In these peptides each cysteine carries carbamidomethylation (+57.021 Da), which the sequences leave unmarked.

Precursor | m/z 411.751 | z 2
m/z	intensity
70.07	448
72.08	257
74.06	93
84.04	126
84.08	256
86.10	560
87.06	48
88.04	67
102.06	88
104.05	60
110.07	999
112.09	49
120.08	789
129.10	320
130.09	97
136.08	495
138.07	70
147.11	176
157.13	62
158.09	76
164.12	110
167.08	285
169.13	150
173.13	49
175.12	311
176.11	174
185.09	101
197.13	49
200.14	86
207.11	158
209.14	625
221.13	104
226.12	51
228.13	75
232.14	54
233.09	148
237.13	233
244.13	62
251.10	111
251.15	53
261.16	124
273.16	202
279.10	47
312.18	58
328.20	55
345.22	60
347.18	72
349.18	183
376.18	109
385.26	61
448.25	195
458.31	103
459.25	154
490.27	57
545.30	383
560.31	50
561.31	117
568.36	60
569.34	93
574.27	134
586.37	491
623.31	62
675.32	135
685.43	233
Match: HVQILGR
Conf.: confident
Modified residues: none | Calculated monoisotopic mass: 821.4872 Da | Share of listed intensity explained: 39% | Cleavages seen: 6 of 6 | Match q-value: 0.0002 | Protein: CYFIP (MEDL_13095, A0A8S3QUP6) | Protein's organism: Mytilus edulis | Stretches of unproven order: none
Peak identities:
y1	175.12
y2	232.14
y3	345.22
y4	458.31
y5	586.37
y6	685.43
b2	237.13
y1-NH3	158.09
y3-NH3	328.20
y5-NH3	569.34
b3-H2O	347.18
a2	209.14
imm(V)	72.08
imm(Q-NH3)	84.04
imm(L/I)	86.10
imm(H)	110.07
imm(R-NH3)	112.09

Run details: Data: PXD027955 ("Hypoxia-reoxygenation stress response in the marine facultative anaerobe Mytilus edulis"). Sample: Mytilus edulis. Recorded for this sample: material: digestive gland mitochondria; extract: phosphoprotein enrichment; treatment: hypoxia-reoxygenation (10 min anoxia, 15 min reoxygenation). The protein sample was treated with trypsin for digestion. Acquisition instrument: Q Exactive.